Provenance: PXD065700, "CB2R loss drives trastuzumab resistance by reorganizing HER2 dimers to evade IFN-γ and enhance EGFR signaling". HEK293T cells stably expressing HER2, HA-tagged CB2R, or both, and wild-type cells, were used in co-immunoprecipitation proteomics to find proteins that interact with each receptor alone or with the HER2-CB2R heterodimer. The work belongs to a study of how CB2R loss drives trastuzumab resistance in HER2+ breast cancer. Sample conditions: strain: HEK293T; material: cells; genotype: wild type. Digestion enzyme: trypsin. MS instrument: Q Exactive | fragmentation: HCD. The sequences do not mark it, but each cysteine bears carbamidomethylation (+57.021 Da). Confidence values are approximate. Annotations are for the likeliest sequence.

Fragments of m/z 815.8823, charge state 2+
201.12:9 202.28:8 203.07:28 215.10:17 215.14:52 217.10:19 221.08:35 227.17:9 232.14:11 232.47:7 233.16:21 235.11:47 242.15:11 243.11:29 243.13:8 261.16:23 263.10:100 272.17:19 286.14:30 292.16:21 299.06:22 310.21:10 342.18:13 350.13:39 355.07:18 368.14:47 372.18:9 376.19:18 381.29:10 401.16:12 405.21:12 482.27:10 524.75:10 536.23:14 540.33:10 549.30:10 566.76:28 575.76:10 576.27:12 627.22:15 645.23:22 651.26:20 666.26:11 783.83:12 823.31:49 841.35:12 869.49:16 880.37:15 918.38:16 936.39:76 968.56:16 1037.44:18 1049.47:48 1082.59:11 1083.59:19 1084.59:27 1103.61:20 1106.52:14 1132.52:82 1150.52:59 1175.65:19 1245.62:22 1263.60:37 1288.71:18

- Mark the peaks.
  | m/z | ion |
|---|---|
| 221.08 | y2 +DS |
| 368.14 | y3 +F |
| 292.16 | b2 +YK |
| 536.23 | b4 +DE |
| 651.26 | b5 +D |
| 823.31 | b7 +GD |
| 936.39 | b8 +L |
| 1049.47 | b9 +I |
| 1150.52 | b10 +T |
| 575.76 | b10(2+) |
| 1263.60 | b11 +I |
| 203.07 | y2-H2O |
| 350.13 | y3-H2O |
| 918.38 | b8-H2O |
| 1132.52 | b10-H2O |
| 566.76 | b10-H2O(2+) |
| 215.14 | internal IT |
| 227.17 | internal LI |
| 233.16 | internal IF-CO |
| 235.11 | internal FD-CO |
| 261.16 | internal IF |
| 263.10 | internal FD |
| 286.14 | internal GDL |
| 376.19 | internal IFD |
| 401.16 | internal DGDL |

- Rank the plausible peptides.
  YKDEDGDLITIFDS - firm, 99%

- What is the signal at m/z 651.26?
  The peak at m/z 651.26 is the ion b5, which here means the first 5 residues (YKDED), charge 1+.

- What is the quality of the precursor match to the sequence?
  m/z calculated: 815.8778. Resulting error: +5.5 ppm.

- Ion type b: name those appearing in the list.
  b2, b4, b5, b7, b8, b9, b10 and b11.

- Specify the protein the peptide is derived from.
  Protein TFG (TFG, Q92734), residues 58 to 71.